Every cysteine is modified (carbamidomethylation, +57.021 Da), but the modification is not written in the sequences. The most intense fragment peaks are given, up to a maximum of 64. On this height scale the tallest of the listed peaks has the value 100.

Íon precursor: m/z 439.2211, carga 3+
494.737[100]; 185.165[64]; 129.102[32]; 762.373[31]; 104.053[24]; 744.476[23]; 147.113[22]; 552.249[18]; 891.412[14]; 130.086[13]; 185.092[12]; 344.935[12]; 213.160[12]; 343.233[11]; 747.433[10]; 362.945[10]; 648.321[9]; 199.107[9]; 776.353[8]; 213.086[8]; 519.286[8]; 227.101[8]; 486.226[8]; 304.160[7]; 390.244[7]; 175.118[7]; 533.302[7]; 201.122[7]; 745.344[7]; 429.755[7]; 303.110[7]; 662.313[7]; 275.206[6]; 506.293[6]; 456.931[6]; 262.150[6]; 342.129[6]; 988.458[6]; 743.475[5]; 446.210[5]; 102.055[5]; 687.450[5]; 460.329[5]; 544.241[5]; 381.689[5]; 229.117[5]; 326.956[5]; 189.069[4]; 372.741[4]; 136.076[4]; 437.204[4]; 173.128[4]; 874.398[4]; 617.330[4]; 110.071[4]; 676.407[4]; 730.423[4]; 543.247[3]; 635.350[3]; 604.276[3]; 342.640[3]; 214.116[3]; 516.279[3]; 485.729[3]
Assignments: 175.118 is y1 +R; 262.150 is y2 +S; 390.244 is y3 +K; 519.286 is y4 +E; 762.373 is y6 +NE; 381.689 is y6 2+; 891.412 is y7 +E; 446.210 is y7 2+; 988.458 is y8 +P; 494.737 is y8 2+; 552.249 is y9 2+ +D; 213.160 is b2 +VI; 745.344 is y6-NH3; 437.204 is y7-H2O 2+; 485.729 is y8-H2O 2+; 486.226 is y8-NH3 2+; 543.247 is y9-H2O 2+; 185.165 is a2; 185.092 is int. DP-CO; 199.107 is int. PE-CO; 201.122 is int. ID-CO; 213.086 is int. DP; 227.101 is int. PE; 229.117 is int. ID; 342.129 is int. DPE; 102.055 is immonium E
Ranked matches:
  VIDPENEEKSR, probability 0.99
Mods: none
Formula: C54H90N16O22
Calculated mass: 1314.6416 Da
Error: -0.1 ppm
Cleavages seen: 8 of 10
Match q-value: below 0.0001
Taxon: Bacillus atrophaeus
Neutral mass: 1314.641 Da
Order taken from the database: V1-I2, N6-E7

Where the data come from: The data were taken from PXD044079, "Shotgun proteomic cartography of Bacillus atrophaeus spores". The origin of the sample is Bacillus atrophaeus ATCC 9372. Recorded for this sample: strain: ATCC 9372; material: spores; extract: SDS-PAGE single band, trypsin digest. The digest was prepared with trypsin. Spectra were acquired on Q Exactive HF.